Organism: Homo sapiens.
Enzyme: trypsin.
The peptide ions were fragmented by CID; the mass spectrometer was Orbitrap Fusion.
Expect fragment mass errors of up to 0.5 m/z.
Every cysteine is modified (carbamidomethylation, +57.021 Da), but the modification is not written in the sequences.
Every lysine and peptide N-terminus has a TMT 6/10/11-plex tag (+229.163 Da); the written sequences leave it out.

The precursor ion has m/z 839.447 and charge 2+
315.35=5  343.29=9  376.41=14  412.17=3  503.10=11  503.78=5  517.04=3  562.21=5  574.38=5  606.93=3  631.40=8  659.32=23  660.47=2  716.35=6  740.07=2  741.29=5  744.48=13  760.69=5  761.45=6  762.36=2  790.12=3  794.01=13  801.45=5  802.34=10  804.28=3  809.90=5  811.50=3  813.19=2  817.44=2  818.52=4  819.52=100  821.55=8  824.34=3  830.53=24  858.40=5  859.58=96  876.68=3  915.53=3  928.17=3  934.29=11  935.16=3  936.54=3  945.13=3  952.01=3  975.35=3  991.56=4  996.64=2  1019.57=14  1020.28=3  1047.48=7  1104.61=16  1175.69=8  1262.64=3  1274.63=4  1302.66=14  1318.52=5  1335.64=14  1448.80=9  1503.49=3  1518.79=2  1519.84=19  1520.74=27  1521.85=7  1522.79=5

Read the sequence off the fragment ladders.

Neutral precursor mass: 1676.879 Da, from m/z 839.447 at charge 2+.

y series, C-terminal end first, starting from the mass of water plus a proton (19.018):
y1 376.41: +357.39 = K(+229.16)
y? 819.52: +443.11 = residues left unassigned
y? 1104.61: +285.09 = a mass that would fit E + R, or V + W
y? 1175.69: +71.08 = A
y? 1335.64: +159.95 = C(+57.02)
How far from the last y ion to MH+? 342.25 = L/I with the terminal +229.16

Reading the b ions from the N-terminus, with a proton (1.007) as the start:
b1 343.29: +342.28 = L/I with the terminal +229.16
b3 574.38: +231.09 = a mass that would fit A + C(+57.02)
b4 631.40: +57.02 = G
b5 744.48: +113.08 = L/I
b6 859.58: +115.10 = D
b7 1019.57: +159.99 = C(+57.02)
b9 1302.66: +283.09 = a mass that would fit P + W
MH+ minus water minus the last b ion: 357.22 = K(+229.16)

Together the steps give LCAGLDC<gap 283.09>K, with each open stretch written as its mass. Each L may be isoleucine.

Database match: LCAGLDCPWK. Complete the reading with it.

PW accounts for the 283.09 gap (calc. 283.132).
Whole peptide: calculated 1676.878 Da, measured 1676.879.

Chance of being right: 0.99
Peaks accounted for: y1 = 376.41; y4 = 819.52; y7 = 1104.61; y8 = 1175.69; y9 = 1335.64; b1 = 343.29; b3 = 574.38; b4 = 631.40; b5 = 744.48; b6 = 859.58; b7 = 1019.57; b9 = 1302.66; y4-H2O = 801.45; a1 = 315.35; a7 = 991.56; a9 = 1274.63; y3 or y9-H2O^2 = 659.32; parent-H2O^2 = 830.53